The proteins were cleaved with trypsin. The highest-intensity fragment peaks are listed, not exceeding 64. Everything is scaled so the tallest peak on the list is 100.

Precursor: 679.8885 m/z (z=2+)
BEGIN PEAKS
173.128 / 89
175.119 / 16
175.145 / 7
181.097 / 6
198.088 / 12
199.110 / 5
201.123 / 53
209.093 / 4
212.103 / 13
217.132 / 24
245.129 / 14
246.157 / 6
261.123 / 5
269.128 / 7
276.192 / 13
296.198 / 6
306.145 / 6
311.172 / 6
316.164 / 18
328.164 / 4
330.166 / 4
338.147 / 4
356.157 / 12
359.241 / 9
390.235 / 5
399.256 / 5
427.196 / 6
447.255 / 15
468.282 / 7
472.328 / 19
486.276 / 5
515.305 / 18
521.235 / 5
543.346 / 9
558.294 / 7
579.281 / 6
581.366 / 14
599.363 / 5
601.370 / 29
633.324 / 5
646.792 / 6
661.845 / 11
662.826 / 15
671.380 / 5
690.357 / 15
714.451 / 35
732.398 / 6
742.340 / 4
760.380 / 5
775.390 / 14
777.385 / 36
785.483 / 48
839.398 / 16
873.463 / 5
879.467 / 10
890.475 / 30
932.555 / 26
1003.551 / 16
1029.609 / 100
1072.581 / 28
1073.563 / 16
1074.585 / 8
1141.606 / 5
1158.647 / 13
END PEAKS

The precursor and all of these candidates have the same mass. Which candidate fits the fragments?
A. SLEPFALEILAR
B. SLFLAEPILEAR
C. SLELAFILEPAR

A, i.e. SLEPFALEILAR. b and y ions matched to peaks: 13 for A, 5 for B and 7 for C.

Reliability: 99%
Peak identities: y1 (175.119); y2 (246.157); y3 (359.241); y4 (472.328); y5 (601.370); y6 (714.451); y7 (785.483); y8 (932.555); y9 (1029.609); y9^2 (515.305); y10 (1158.647); b2 (201.123); b3 (330.166); a2 (173.128); precursor-NH3^2 (671.380); int(PF-CO) (217.132); int(PF) (245.129); int(PFA) (316.164); int(PFALE) (558.294)